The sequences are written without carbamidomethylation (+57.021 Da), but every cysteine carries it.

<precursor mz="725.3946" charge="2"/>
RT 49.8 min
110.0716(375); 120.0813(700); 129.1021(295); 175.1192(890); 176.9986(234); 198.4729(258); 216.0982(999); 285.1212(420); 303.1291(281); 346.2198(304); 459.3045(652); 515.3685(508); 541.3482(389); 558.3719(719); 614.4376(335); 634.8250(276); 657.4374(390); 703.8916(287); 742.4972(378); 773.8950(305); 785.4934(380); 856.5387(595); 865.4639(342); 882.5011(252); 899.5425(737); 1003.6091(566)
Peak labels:
175.1192  y1
346.2198  y2
459.3045  y3
558.3719  y4
657.4374  y5
785.4934  y6
899.5425  y7
216.0982  b2
303.1291  b3
541.3482  y4-NH3
285.1212  b3-H2O
120.0813  F immonium
Peptide: TNSTFNQVVLK[Carbamyl]R
Match confidence: 0.90
Modified residues: carbamylation on K11; Chemical formula: C62H104N20O20; Bonds covered: 9 of 11; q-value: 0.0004; From protein: Large ribosomal subunit protein eL18 (RPL18, Q07020); Location: 39-50; Measured neutral mass: 1448.775 Da; Order not fixed by the main ion series: T1-N2, T4-F5

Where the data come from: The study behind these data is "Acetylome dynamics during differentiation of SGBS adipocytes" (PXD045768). The sample material stems from Homo sapiens. Proteins were subjected to digestion with trypsin. Acquisition instrument: Q Exactive HF.